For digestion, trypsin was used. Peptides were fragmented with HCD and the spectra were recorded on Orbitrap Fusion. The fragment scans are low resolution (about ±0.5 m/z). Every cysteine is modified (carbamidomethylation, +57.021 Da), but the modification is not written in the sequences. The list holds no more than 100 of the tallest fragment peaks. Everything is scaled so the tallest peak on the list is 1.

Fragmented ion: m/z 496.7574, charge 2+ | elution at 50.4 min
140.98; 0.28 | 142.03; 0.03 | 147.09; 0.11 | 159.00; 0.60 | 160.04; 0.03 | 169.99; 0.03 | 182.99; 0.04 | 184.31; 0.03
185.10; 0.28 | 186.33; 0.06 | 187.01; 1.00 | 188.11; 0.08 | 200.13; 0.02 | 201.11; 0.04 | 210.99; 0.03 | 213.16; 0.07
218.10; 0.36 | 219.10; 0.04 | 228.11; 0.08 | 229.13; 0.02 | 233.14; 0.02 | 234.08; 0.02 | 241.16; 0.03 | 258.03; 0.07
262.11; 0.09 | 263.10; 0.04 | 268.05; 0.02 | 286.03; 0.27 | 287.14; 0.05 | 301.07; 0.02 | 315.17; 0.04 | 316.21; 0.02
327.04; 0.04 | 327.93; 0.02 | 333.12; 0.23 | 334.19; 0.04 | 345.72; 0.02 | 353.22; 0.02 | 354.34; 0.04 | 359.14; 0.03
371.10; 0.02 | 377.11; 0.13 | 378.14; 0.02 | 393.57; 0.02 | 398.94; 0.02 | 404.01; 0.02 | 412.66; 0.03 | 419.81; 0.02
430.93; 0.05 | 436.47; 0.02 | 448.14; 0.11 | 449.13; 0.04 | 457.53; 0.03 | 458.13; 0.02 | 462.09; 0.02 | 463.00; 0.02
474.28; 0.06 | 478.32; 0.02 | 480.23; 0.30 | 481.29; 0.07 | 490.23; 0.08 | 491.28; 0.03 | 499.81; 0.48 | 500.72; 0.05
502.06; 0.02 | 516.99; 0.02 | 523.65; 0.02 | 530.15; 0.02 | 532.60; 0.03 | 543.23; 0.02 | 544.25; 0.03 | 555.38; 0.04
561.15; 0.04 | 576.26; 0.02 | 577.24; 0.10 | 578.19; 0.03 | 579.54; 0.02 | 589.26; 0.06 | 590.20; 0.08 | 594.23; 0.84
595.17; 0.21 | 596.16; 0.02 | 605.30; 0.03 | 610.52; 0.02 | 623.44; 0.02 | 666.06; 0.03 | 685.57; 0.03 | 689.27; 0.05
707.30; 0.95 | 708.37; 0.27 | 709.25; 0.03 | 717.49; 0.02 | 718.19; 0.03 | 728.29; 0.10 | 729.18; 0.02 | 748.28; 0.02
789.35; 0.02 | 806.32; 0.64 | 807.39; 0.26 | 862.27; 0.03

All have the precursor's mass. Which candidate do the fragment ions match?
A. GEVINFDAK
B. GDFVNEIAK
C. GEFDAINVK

A, namely GEVINFDAK.

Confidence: 99%
Explained peaks: y1+ 147.09, a2+ 159.00, b2+ 187.01, y2-NH3+ 201.11, y2+ 218.10, a3+ 258.03, b3-H2O+ 268.05, b3+ 286.03, y3+ 333.12, y4+ 480.23, y4+ 13C 481.29, y5-NH3+ 577.24, y5-NH3+ 13C 578.19, y5+ 594.23, y5+ 13C 595.17, y6-H2O+ 689.27, y6+ 707.30, y6+ 13C 708.37, y7-NH3+ 789.35, y7+ 806.32, y7+ 13C 807.39